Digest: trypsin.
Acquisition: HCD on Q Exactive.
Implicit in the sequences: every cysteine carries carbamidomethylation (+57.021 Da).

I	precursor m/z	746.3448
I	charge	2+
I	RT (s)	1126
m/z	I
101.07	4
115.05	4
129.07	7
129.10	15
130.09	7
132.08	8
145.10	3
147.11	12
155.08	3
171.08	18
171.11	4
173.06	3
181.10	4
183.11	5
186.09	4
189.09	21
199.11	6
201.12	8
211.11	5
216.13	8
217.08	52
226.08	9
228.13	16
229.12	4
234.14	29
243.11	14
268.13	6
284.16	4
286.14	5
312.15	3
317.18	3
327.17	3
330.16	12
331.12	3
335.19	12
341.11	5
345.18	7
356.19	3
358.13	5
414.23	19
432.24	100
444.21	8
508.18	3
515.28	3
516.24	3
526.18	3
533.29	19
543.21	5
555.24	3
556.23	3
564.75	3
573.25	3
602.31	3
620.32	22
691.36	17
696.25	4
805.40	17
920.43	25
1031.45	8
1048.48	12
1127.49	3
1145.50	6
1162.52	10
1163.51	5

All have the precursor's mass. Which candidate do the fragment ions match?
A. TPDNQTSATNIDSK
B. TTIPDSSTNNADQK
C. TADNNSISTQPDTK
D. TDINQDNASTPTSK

D, i.e. TDINQDNASTPTSK. In terms of matched b and y ions, the counts are 4 for A, 2 for B, 1 for C and 14 for D.

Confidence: very high
Assigned peaks: imm(Q) 101.07 | y1-H2O 129.10 | y1-NH3 130.09 | y1 147.11 | int(TP-CO) 171.11 | int(TP-H2O) 181.10 | int(NA) 186.09 | a2 189.09 | int(TP) 199.11 | int(DI-CO) 201.12 | y2-H2O 216.13 | b2 217.08 | int(IN) 228.13 | int(DI) 229.12 | y2 234.14 | int(NQ) 243.11 | int(STP-H2O) 268.13 | int(STP) 286.14 | b3-H2O 312.15 | y3-H2O 317.18 | b3 330.16 | y3 335.19 | int(NQD) 358.13 | y4-H2O 414.23 | y4 432.24 | b4 444.21 | y5-H2O 515.28 | y5 533.29 | b5-NH3 555.24 | y11-NH3^2+ 573.25 | y6-H2O 602.31 | y6 620.32 | y7 691.36 | y8 805.40 | y9 920.43 | y10-NH3 1031.45 | y10 1048.48 | y11-NH3 1145.50 | y11 1162.52